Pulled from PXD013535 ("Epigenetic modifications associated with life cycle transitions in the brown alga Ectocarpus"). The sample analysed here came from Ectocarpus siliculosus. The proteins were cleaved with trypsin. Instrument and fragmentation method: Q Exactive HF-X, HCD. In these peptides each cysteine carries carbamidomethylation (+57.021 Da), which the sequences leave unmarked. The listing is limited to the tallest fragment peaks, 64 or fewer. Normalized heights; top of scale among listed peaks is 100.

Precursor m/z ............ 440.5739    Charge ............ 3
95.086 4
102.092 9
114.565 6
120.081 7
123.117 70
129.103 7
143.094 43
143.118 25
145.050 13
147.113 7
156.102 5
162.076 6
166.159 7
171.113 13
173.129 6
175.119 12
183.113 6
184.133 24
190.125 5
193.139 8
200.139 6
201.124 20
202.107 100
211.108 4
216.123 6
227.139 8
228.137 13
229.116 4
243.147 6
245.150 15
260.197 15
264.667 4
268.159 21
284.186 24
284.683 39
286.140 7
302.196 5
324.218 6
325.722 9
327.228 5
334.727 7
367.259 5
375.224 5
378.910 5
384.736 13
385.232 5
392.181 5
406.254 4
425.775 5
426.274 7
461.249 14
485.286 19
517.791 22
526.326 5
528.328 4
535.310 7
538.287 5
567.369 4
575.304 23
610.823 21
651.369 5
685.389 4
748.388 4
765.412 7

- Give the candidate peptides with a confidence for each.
  VADISLADFGRR
Assignment confidence: 0.99
Lower-ranked matches: none found

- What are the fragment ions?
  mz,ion
120.081,imm F
143.118,a2+
171.113,b2+
175.119,y1+
268.159,y4++
286.140,b3+
461.249,y8++
517.791,y9++
535.310,y4+
575.304,y10++
610.823,y11++